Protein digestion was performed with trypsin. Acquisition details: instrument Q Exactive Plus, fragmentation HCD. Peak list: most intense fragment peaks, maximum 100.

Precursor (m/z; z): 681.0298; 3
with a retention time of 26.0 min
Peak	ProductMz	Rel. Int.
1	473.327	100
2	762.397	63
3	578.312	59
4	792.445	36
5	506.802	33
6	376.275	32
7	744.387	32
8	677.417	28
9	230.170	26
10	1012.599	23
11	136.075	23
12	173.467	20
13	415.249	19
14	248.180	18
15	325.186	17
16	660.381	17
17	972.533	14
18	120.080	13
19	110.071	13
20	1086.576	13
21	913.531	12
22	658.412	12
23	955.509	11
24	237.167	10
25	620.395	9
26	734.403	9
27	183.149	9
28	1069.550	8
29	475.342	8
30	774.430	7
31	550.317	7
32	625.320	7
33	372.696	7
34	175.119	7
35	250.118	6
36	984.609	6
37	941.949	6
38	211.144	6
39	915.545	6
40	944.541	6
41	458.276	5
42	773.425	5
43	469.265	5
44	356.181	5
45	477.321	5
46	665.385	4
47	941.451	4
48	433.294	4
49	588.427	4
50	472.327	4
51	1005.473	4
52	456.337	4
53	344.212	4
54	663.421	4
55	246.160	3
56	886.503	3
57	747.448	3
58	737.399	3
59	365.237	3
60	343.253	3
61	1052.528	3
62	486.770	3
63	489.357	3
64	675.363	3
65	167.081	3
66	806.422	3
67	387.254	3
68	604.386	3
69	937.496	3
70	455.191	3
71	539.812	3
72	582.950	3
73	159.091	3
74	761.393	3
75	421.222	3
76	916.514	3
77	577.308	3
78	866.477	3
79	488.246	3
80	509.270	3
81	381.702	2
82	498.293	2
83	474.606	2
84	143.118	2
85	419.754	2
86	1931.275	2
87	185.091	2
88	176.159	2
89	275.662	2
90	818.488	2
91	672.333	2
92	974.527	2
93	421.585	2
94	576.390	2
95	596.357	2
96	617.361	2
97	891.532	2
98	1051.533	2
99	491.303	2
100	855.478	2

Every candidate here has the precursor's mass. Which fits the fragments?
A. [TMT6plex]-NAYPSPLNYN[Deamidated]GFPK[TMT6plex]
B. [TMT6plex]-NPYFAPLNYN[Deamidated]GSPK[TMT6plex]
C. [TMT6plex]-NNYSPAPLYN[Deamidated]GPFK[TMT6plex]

Candidate A.

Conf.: 99%
Peak annotations: 120.080 (F immonium), 136.075 (Y immonium), 167.081 (int. PS-H2O), 183.149 (int. PL-CO), 185.091 (int. PS), 211.144 (int. PL), 230.170 (cleaved tag), 237.167 (y2++), 325.186 (int. PLN), 344.212 (b1), 376.275 (y1), 387.254 (a2), 415.249 (b2), 473.327 (y2), 488.246 (int. PLNY), 509.270 (int. PSPLN), 550.317 (a3), 578.312 (b3), 620.395 (y3), 672.333 (int. PSPLNY), 675.363 (b4), 677.417 (y4), 734.403 (a5), 744.387 (b5-H2O), 762.397 (b5), 792.445 (y5), 944.541 (a7), 955.509 (y6), 972.533 (b7), 1052.528 (y7-NH3), 1069.550 (y7), 1086.576 (b8)